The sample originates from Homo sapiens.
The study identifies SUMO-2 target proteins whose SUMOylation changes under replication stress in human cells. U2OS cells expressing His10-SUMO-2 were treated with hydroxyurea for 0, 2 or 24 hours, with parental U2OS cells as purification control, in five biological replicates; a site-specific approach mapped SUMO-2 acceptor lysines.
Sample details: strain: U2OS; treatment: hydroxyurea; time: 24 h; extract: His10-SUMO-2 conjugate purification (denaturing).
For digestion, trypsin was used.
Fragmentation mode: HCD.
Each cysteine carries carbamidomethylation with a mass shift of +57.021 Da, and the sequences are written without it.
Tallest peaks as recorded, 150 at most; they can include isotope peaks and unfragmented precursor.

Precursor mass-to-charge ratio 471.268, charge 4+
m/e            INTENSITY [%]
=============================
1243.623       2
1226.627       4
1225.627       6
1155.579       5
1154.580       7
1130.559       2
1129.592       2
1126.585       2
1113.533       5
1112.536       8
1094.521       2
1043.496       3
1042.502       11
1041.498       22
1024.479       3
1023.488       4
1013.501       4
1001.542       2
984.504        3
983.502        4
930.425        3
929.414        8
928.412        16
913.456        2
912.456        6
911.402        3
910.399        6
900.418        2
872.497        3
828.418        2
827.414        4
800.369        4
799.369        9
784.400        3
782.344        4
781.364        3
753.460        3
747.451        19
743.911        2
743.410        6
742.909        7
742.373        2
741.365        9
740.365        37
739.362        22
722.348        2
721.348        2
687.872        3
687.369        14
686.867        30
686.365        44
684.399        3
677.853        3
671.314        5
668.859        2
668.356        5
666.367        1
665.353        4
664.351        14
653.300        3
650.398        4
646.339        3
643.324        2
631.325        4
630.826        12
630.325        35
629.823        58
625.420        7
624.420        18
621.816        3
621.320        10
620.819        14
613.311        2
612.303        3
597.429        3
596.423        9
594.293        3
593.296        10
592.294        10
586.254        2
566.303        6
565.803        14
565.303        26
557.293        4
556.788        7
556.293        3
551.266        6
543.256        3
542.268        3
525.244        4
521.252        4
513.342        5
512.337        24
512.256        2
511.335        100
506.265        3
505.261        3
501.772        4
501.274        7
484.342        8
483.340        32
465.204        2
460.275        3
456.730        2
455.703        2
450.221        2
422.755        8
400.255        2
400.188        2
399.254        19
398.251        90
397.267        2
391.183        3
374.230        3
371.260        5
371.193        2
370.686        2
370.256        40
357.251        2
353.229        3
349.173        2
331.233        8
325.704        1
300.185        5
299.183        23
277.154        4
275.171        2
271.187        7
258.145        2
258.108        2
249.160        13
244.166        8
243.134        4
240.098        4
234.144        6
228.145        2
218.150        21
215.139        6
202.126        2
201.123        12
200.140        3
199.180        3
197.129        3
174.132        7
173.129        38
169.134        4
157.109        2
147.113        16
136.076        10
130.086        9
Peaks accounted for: y1+ +K (147.113) | y2+ +A (218.150) | y3+ +I (331.233) | y4+ +E (460.275) | y7+ +RQQ (872.497) | y8+ +E (1001.542) | y8++ (501.274) | y9+ +Q (1129.592) | y9++ (565.303) | y10++ +E (629.823) | y11++ +L (686.365) | y12++ +L (742.909) | b2+ +RA (228.145) | b3+ +A (299.183) | b4+ +V (398.251) | b5+ +L (511.335) | b6+ +L (624.420) | b7+ +E (753.460) | y1-NH3+ (130.086) | y2-H2O+ (200.140) | y2-NH3+ (201.123) | y9-H2O++ (556.293) | y9-NH3++ (556.788) | y10-H2O++ (620.819) | y11-NH3++ (677.853) | a3+ (271.187) | a4+ (370.256) | a5+ (483.340) | a6+ (596.423) | internal LE-CO (215.139) | internal EQ-H2O (240.098) | internal LE (243.134) | internal EQ (258.108) | internal LEQ (371.193) | internal QERQ (542.268) | internal EQER (543.256) | y2-NH3+ iso1 (202.126) | b3+ iso1 (300.185) | a4+ iso1 (371.260) | b4+ iso1 (399.254) | b4+ iso2 (400.255) | a5+ iso1 (484.342) | y8++ iso1 (501.772) | b5+ iso1 (512.337) | b5+ iso2 (513.342) | y9-NH3++ iso1 (557.293) | y9++ iso1 (565.803) | y9++ iso2 (566.303) | a6+ iso1 (597.429) | y10-H2O++ iso1 (621.320) | b6+ iso1 (625.420) | y10++ iso1 (630.325) | y10++ iso2 (630.826) | y10++ iso3 (631.325) | y11++ iso1 (686.867) | y11++ iso2 (687.369) | y11++ iso3 (687.872) | y12++ iso1 (743.410) | y12++ iso2 (743.911)
Assignment: RAAVLLEQERQQEIAK
Conf.: firm, 99%
Mods: none; Elemental formula: C80H140N26O26; Theoretical neutral mass: 1881.0432 Da; Backbone bonds with an ion: 12 of 15; Species: Homo sapiens; Precursor neutral mass: 1881.043 Da; Residues whose order the peaks leave open: R1-A2, R10-Q12